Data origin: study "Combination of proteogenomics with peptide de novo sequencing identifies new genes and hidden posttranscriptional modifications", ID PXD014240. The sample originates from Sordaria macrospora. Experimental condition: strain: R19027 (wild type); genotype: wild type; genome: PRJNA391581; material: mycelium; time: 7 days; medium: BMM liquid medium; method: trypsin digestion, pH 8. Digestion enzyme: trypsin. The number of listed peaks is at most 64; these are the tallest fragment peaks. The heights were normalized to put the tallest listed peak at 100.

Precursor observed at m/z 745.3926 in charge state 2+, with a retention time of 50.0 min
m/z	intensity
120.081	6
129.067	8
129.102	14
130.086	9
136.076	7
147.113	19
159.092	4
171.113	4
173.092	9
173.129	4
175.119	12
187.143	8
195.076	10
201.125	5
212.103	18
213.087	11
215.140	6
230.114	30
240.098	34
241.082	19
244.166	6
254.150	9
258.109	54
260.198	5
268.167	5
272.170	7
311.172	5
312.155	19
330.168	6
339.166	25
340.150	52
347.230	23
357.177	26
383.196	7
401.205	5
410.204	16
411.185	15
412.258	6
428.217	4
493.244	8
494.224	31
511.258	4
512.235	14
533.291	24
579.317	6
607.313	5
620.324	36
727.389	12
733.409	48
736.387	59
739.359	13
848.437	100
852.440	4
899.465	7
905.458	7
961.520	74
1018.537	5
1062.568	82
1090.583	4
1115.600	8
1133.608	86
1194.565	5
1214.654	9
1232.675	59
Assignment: QEVATLDLSGESIK
How sure: near certain, 99%
Modified residues: none
Theoretical neutral mass: 1488.7672 Da
Mass error: +2.3 ppm
Backbone bonds with an ion: 11 of 13
Protein's organism: Sordaria macrospora
Neutral mass: 1488.771 Da
Peak labels: 129.102 [y1-H2O] | 130.086 [y1-NH3] | 147.113 [y1] | 171.113 [internal VA] | 173.092 [internal AT] | 173.129 [internal LS-CO] | 187.143 [internal TL-CO] | 201.125 [internal LS] | 215.140 [internal TL] | 230.114 [a2] | 240.098 [b2-H2O] | 241.082 [b2-NH3] | 258.109 [b2] | 260.198 [y2] | 312.155 [internal TLD-H2O] | 330.168 [internal TLD] | 339.166 [b3-H2O] | 340.150 [b3-NH3] | 347.230 [y3] | 357.177 [b3] | 401.205 [internal EVAT] | 410.204 [b4-H2O] | 411.185 [b4-NH3] | 428.217 [b4] | 511.258 [b5-H2O] | 512.235 [b5-NH3] | 533.291 [y5] | 620.324 [y6] | 733.409 [y7] | 736.387 [p-H2O 2+] | 739.359 [b7-H2O] | 848.437 [y8] | 852.440 [b8-H2O] | 961.520 [y9] | 1062.568 [y10] | 1115.600 [y11-H2O] | 1133.608 [y11] | 1214.654 [y12-H2O] | 1232.675 [y12]